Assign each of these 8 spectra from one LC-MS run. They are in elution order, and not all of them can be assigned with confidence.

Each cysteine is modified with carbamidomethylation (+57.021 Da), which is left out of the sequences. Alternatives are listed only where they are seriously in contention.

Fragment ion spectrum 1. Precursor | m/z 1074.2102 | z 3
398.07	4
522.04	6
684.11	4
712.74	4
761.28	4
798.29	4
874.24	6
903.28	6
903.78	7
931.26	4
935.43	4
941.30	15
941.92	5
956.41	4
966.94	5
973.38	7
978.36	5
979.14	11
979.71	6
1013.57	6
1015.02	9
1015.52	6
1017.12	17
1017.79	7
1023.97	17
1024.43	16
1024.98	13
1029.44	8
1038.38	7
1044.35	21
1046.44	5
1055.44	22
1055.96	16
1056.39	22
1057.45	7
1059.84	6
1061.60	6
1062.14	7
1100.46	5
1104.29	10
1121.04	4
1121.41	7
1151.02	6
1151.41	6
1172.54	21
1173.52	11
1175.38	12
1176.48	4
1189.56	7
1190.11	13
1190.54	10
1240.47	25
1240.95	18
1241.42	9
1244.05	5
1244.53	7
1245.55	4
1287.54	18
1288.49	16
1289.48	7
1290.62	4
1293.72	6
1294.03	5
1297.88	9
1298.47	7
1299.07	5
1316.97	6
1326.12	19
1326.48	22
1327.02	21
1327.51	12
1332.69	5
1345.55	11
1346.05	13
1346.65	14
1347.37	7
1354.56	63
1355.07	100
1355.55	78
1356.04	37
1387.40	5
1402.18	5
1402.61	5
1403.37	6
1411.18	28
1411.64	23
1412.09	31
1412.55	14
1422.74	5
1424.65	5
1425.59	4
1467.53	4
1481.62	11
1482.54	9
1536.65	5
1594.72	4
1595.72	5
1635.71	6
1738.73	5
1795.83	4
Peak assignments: [(761.28, "y7+"), (1172.54, "y11+"), (1287.54, "y12+ +D"), (1424.65, "y13+ +H"), (1481.62, "y14+ +G"), (1594.72, "y15+ +L"), (1121.04, "y21++"), (1189.56, "y22++ +H"), (1240.47, "y23++ +T"), (1297.88, "y24++ +D"), (1326.48, "y25++ +G"), (1355.07, "y26++ +G"), (1411.18, "y27++ +L"), (941.30, "y27+++"), (979.14, "y28+++ +L"), (1017.12, "y29+++ +N"), (978.36, "b10+"), (1293.72, "b13+ +TDV"), (1023.97, "b20++"), (1055.44, "y10-H2O+"), (1056.39, "y10-NH3+"), (1015.02, "b20-H2O++"), (1057.45, "y10-NH3+ 13C"), (1173.52, "y11+ 13C"), (1288.49, "y12+ 13C"), (1425.59, "y13+ 13C"), (1482.54, "y14+ 13C"), (1595.72, "y15+ 13C")]
Assignment: GINLLGGDTHTDVTMVLGHDVPNTGSTEVIR isolated at M+2 (confidence 98%)

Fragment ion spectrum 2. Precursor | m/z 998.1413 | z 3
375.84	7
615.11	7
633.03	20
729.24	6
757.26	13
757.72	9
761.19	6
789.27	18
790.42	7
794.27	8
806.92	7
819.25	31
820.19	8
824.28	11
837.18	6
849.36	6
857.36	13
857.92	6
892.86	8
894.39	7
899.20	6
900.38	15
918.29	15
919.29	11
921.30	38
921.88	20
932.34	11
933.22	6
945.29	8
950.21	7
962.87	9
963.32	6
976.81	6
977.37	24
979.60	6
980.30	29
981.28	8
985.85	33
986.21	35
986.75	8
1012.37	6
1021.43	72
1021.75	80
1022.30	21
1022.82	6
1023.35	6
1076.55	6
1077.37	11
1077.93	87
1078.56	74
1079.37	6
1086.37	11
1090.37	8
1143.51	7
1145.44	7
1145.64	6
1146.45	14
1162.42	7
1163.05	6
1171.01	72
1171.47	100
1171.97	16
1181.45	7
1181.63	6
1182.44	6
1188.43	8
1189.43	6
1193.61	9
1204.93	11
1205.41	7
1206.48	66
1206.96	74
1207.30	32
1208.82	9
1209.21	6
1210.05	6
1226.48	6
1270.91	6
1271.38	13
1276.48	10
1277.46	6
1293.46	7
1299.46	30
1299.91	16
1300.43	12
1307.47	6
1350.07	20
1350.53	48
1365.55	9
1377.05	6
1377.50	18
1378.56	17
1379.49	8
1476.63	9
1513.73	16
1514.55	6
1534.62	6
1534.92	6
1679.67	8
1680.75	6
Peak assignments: [(794.27, "y7+"), (1513.73, "y13+"), (757.26, "y13++"), (806.92, "y14++ +V"), (857.36, "y15++ +T"), (892.86, "y16++ +A"), (921.30, "y17++ +G"), (986.21, "y18++ +E"), (1021.75, "y19++ +A"), (1077.93, "y20++ +L"), (1171.47, "y21++ +W"), (1206.96, "y22++ +A"), (1271.38, "y23++ +E"), (1299.46, "y24++ +G"), (1350.53, "y25++ +T"), (837.18, "b7+"), (1276.48, "y11-NH3+"), (819.25, "b7-H2O+"), (932.34, "b8-H2O+"), (820.19, "b7-H2O+ 13C"), (933.22, "b8-H2O+ 13C"), (1277.46, "y11-NH3+ 13C"), (1514.55, "y13+ 13C")]
Assignment: EYTGEAWLAEGATVGYLEQEPHLDANK isolated at M+1 (confidence 99%)

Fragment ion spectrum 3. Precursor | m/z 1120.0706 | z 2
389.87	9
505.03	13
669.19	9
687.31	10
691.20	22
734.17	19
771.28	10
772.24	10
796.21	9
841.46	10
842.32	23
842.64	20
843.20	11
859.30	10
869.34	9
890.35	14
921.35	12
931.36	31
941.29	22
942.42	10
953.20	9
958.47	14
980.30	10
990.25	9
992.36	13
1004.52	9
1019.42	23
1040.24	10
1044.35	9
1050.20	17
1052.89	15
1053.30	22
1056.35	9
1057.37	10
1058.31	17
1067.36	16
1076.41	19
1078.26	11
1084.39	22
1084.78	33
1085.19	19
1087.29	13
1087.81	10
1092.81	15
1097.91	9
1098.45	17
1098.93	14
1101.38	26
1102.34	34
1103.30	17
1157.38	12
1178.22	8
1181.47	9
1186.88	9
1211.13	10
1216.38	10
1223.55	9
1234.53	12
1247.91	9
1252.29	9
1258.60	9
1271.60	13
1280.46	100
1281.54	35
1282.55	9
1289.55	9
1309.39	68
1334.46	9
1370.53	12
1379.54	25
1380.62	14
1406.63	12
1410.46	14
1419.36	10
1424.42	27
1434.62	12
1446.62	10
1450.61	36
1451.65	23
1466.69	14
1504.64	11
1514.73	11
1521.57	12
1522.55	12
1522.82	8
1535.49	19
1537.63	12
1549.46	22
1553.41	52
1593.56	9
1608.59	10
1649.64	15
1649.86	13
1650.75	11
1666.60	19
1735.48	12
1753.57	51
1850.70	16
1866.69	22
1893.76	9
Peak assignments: [(734.17, "y7+"), (890.35, "y9+ +GV"), (1076.41, "y11+ +AD"), (1223.55, "y12+ +F"), (1280.46, "y13+ +G"), (1379.54, "y14+ +V"), (1450.61, "y15+ +A"), (1521.57, "y16+ +A"), (1649.64, "y18+ +GA"), (859.30, "b9+"), (958.47, "b10+ +V"), (1504.64, "b16+"), (771.28, "b8-NH3+"), (841.46, "b9-H2O+"), (842.32, "b9-NH3+"), (941.29, "b10-NH3+"), (942.42, "b10-NH3+ 13C"), (1281.54, "y13+ 13C"), (1380.62, "y14+ 13C"), (1451.65, "y15+ 13C"), (1522.55, "y16+ 13C")]
Assignment: TFLNLGAAAVGFADGVSEGSVQK isolated at M+1 (confidence 75%); or TFLN[Deamidated]LGAAAVGFADGVSEGSVQK (confidence 10%)
The 1 Da shift has two readings: isotope or deamidation.

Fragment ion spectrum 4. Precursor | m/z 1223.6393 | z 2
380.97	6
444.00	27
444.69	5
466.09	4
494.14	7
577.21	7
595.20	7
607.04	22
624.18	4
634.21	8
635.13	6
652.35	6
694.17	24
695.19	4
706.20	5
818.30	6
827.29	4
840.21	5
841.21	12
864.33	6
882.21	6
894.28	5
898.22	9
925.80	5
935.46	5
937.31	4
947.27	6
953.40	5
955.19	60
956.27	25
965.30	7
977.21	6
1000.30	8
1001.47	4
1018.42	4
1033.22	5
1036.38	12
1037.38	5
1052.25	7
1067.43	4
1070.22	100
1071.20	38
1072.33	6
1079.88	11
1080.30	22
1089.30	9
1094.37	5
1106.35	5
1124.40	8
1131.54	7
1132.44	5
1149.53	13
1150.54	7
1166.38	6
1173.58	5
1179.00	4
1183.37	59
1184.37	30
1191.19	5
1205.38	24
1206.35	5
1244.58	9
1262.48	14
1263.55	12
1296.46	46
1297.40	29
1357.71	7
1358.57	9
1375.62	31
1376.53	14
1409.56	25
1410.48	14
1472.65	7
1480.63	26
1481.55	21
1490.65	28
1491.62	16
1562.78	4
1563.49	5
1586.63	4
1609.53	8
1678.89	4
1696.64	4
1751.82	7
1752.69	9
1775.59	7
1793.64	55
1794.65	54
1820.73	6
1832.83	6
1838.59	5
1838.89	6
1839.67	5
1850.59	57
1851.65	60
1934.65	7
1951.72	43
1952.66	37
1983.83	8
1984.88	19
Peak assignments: [(444.00, "y4+"), (607.04, "y5+ +Y"), (694.17, "y6+ +S"), (841.21, "y7+ +F"), (898.22, "y8+ +G"), (955.19, "y9+ +G"), (1070.22, "y10+ +D"), (1183.37, "y11+ +I"), (1296.46, "y12+ +L"), (1409.56, "y13+ +L"), (1480.63, "y14+ +A"), (1609.53, "y15+ +E"), (1696.64, "y16+ +S"), (1793.64, "y17+ +P"), (1850.59, "y18+ +G"), (925.80, "y18++"), (1951.72, "y19+ +T"), (1089.30, "y21++ +LL"), (380.97, "b4+"), (494.14, "b5+ +L"), (595.20, "b6+ +T"), (652.35, "b7+ +G"), (965.30, "b10+ +PSE"), (1036.38, "b11+ +A"), (1149.53, "b12+ +L"), (1262.48, "b13+ +L"), (1375.62, "b14+ +I"), (1490.65, "b15+ +D"), (1751.82, "b18+ +GGF"), (1838.89, "b19+ +S"), (1052.25, "y10-H2O+"), (1166.38, "y11-NH3+"), (1775.59, "y17-H2O+"), (1832.83, "y18-H2O+"), (1934.65, "y19-NH3+"), (577.21, "b6-H2O+"), (634.21, "b7-H2O+"), (818.30, "b9-H2O+"), (947.27, "b10-H2O+"), (1018.42, "b11-H2O+"), (1131.54, "b12-H2O+"), (1244.58, "b13-H2O+"), (1357.71, "b14-H2O+"), (1358.57, "b14-NH3+"), (1472.65, "b15-H2O+"), (1586.63, "b17-H2O+"), (1820.73, "b19-H2O+"), (1983.83, "b20-H2O+"), (466.09, "a5+"), (624.18, "a7+"), (695.19, "y6+ 13C"), (956.27, "y9+ 13C"), (1037.38, "b11+ 13C"), (1071.20, "y10+ 13C"), (1150.54, "b12+ 13C"), (1184.37, "y11+ 13C"), (1263.55, "b13+ 13C"), (1297.40, "y12+ 13C"), (1376.53, "b14+ 13C"), (1410.48, "y13+ 13C"), (1481.55, "y14+ 13C"), (1491.62, "b15+ 13C"), (1752.69, "b18+ 13C"), (1794.65, "y17+ 13C"), (1851.65, "y18+ 13C"), (1952.66, "y19+ 13C")]
Assignment: APVLLTGPSEALLIDGGFSYPDGR isolated at M+1 (confidence 99%)

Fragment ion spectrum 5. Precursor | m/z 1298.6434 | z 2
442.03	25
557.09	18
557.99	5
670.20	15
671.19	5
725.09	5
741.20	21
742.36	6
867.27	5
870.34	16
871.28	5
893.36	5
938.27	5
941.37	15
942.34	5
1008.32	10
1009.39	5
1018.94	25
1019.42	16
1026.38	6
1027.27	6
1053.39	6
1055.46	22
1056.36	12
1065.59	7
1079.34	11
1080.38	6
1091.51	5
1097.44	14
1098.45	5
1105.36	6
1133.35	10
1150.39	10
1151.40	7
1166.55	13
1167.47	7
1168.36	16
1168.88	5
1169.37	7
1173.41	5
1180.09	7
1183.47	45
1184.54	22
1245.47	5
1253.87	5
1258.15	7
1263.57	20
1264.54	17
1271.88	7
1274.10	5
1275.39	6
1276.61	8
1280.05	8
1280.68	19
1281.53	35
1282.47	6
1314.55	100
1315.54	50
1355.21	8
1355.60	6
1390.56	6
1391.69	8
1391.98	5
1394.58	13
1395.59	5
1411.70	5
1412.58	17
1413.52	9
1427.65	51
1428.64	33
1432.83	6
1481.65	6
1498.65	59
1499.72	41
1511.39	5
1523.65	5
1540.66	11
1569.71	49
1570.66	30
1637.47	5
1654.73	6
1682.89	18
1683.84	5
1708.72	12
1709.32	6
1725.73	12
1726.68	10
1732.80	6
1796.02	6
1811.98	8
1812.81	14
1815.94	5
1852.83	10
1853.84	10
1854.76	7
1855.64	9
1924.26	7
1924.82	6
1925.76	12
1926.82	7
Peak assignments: [(442.03, "y4+"), (557.09, "y5+ +D"), (670.20, "y6+ +L"), (741.20, "y7+ +A"), (870.34, "y8+ +E"), (941.37, "y9+ +A"), (1055.46, "y10+ +N"), (1183.47, "y11+ +Q"), (1314.55, "y12+ +M"), (1427.65, "y13+ +L"), (1498.65, "y14+ +A"), (1569.71, "y15+ +A"), (1682.89, "y16+ +L"), (1018.94, "y19++ +PQE"), (1026.38, "b10+"), (1097.44, "b11+ +A"), (1168.36, "b12+ +A"), (1281.53, "b13+ +L"), (1412.58, "b14+ +M"), (1540.66, "b15+ +Q"), (1654.73, "b16+ +N"), (1725.73, "b17+ +A"), (1854.76, "b18+ +E"), (1925.76, "b19+ +A"), (1166.55, "y11-NH3+"), (1481.65, "y14-NH3+"), (1008.32, "b10-H2O+"), (1079.34, "b11-H2O+"), (1150.39, "b12-H2O+"), (1263.57, "b13-H2O+"), (1394.58, "b14-H2O+"), (1523.65, "b15-NH3+"), (1708.72, "b17-NH3+"), (557.99, "y5+ 13C"), (671.19, "y6+ 13C"), (742.36, "y7+ 13C"), (871.28, "y8+ 13C"), (942.34, "y9+ 13C"), (1056.36, "y10+ 13C"), (1098.45, "b11+ 13C"), (1167.47, "y11-NH3+ 13C"), (1184.54, "y11+ 13C"), (1282.47, "b13+ 13C"), (1315.54, "y12+ 13C"), (1413.52, "b14+ 13C"), (1428.64, "y13+ 13C"), (1499.72, "y14+ 13C"), (1570.66, "y15+ 13C"), (1683.84, "y16+ 13C"), (1726.68, "b17+ 13C"), (1855.64, "b18+ 13C"), (1926.82, "b19+ 13C")]
Assignment: DDIAGSPQELAALMQNAEALDIPGR isolated at M+1 (confidence 99%)

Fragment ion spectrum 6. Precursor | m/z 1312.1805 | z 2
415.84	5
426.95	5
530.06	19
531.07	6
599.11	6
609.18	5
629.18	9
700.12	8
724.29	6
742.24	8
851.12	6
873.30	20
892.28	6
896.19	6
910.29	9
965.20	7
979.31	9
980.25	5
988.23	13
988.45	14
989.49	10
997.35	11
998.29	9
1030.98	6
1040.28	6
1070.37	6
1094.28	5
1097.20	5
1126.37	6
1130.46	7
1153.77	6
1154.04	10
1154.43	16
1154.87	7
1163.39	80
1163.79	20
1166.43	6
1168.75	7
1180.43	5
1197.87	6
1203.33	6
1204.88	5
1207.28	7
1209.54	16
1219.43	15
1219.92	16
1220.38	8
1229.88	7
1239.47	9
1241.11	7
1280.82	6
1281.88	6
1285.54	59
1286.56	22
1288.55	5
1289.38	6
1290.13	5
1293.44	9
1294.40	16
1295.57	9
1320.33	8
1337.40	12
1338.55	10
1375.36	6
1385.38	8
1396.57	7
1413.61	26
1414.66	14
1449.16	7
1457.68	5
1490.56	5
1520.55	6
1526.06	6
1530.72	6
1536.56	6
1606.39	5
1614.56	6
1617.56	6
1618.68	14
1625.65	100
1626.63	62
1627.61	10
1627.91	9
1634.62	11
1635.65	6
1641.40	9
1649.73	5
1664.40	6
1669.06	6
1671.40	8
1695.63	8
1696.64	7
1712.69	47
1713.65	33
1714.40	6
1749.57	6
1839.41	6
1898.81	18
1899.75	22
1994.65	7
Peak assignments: [(530.06, "y5+"), (629.18, "y6+ +V"), (742.24, "y7+ +I"), (873.30, "y8+ +M"), (988.45, "y9+ +D"), (1285.54, "y12+ +PTV"), (1413.61, "y13+ +Q"), (1625.65, "y15+ +PD"), (1712.69, "y16+ +S"), (1898.81, "y17+ +W"), (1163.39, "y21++"), (1219.92, "y22++ +L"), (609.18, "b6+"), (910.29, "b8+ +DW"), (997.35, "b9+ +S"), (1094.28, "b10+ +P"), (1209.54, "b11+ +D"), (1337.40, "b12+ +Q"), (1634.62, "b15+ +PTV"), (1749.57, "b16+ +D"), (1070.37, "y10-NH3+"), (1396.57, "y13-NH3+"), (1695.63, "y16-NH3+"), (1154.04, "y21-H2O++"), (892.28, "b8-H2O+"), (979.31, "b9-H2O+"), (1617.56, "b15-NH3+"), (531.07, "y5+ 13C"), (980.25, "b9-H2O+ 13C"), (989.49, "y9+ 13C"), (1286.56, "y12+ 13C"), (1338.55, "b12+ 13C"), (1414.66, "y13+ 13C"), (1626.63, "y15+ 13C"), (1635.65, "b15+ 13C"), (1696.64, "y16-NH3+ 13C"), (1713.65, "y16+ 13C"), (1899.75, "y17+ 13C")]
Assignment: ALLPTLDWSPDQPTVDMIVGLNAR isolated at M+1 (confidence 55%); or ALLPTLDWSPDQ[Deamidated]PTVDMIVGLNAR (confidence 45%)
The 1 Da shift has two readings: isotope or deamidation.

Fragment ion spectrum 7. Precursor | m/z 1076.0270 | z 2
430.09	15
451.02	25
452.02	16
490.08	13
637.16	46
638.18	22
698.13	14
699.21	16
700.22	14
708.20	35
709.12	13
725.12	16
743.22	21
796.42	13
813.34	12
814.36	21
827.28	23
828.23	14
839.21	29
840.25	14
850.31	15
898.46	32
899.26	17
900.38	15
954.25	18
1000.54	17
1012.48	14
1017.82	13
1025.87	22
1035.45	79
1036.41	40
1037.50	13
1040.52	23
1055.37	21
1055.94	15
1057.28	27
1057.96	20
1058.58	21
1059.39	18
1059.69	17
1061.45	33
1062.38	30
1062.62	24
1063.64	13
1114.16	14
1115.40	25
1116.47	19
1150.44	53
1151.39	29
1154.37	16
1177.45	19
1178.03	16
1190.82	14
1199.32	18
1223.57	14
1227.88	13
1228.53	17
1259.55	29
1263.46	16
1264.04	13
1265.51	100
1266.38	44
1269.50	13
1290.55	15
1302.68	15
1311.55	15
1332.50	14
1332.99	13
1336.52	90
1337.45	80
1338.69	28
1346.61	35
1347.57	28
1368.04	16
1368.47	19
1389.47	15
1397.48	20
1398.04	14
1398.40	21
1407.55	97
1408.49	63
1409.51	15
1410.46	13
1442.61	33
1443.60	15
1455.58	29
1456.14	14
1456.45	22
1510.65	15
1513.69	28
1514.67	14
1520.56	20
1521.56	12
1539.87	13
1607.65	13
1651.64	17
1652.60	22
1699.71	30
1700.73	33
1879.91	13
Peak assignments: [(451.02, "y3+ +FER"), (637.16, "y4+ +W"), (708.20, "y5+ +A"), (839.21, "y6+ +M"), (1035.45, "y8+ +PV"), (1150.44, "y9+ +D"), (1265.51, "y10+ +D"), (1336.52, "y11+ +A"), (1407.55, "y12+ +A"), (1520.56, "y13+ +L"), (1651.64, "y14+ +M"), (1025.87, "y19++"), (743.22, "b8+"), (814.36, "b9+ +A"), (1000.54, "b11+ +AD"), (1115.40, "b12+ +D"), (1311.55, "b14+ +PV"), (1442.61, "b15+ +M"), (1513.69, "b16+ +A"), (1699.71, "b17+ +W"), (796.42, "b9-H2O+"), (638.18, "y4+ 13C"), (709.12, "y5+ 13C"), (840.25, "y6+ 13C"), (1036.41, "y8+ 13C"), (1116.47, "b12+ 13C"), (1151.39, "y9+ 13C"), (1266.38, "y10+ 13C"), (1337.45, "y11+ 13C"), (1408.49, "y12+ 13C"), (1443.60, "b15+ 13C"), (1514.67, "b16+ 13C"), (1521.56, "y13+ 13C"), (1700.73, "b17+ 13C")]
Assignment: VSAGLAMLAADDPVMAWFER isolated at M+1 (confidence 99%)

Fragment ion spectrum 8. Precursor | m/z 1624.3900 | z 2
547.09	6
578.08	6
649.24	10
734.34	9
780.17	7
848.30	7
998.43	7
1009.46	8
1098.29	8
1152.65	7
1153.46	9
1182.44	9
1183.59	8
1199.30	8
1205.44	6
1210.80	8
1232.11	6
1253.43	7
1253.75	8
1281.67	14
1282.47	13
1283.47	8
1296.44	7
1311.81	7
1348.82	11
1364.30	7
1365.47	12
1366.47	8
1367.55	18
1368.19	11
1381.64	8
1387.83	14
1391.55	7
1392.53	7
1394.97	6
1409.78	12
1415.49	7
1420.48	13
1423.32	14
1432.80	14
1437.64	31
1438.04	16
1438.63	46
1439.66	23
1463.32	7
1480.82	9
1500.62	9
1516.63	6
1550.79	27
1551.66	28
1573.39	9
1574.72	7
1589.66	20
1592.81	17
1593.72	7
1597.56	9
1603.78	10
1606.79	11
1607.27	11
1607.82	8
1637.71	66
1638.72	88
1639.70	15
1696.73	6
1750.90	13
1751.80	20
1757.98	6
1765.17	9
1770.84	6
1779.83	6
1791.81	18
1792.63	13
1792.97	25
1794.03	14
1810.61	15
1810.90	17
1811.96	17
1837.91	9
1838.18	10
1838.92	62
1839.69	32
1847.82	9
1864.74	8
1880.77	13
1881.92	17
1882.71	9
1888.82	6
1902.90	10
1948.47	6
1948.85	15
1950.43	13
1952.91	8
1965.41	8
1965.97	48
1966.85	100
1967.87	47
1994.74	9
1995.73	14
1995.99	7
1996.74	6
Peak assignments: [(649.24, "y5+"), (1437.64, "y13+"), (1550.79, "y14+ +I"), (1637.71, "y15+ +S"), (1750.90, "y16+ +L"), (1837.91, "y17+ +S"), (1965.97, "y18+ +Q"), (998.43, "b9+"), (1182.44, "b11+ +LA"), (1281.67, "b12+ +V"), (1409.78, "b13+ +Q"), (1696.73, "b16+ +SLS"), (1880.77, "b18+ +IA"), (1391.55, "b13-H2O+"), (1592.81, "b15-NH3+"), (1791.81, "b17-H2O+"), (1792.97, "b17-NH3+"), (1381.64, "a13+"), (1183.59, "b11+ 13C"), (1282.47, "b12+ 13C"), (1551.66, "y14+ 13C"), (1593.72, "b15-NH3+ 13C"), (1792.63, "b17-H2O+ 13C"), (1794.03, "b17-NH3+ 13C"), (1881.92, "b18+ 13C")]
Assignment: LSALQTQQQLAVQSLSIANSSSQTILTLFR isolated at M+1 (confidence 45%); or LSALQTQQQLAVQSLSIAN[Deamidated]SSSQTILTLFR (confidence 25%); or LSALQTQQQLAVQ[Deamidated]SLSIANSSSQTILTLFR (confidence 5%)
The 1 Da shift has two readings: isotope or deamidation.

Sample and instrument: The analysed material came from Rhizobium cf. leguminosarum. The study examines how Rhizobium leguminosarum metabolises sulfoquinovose by comparing whole-cell proteomes of cultures grown with and without sulfoquinovose. Five biological replicates per growth condition were analysed by label-free quantification. Experimental condition: material: whole cell lysate; treatment: sulfoquinovose. Proteins were cut into peptides with trypsin. Fragmentation: CID; instrument: LTQ Orbitrap Elite. Fragment m/z values are accurate only to about 0.5.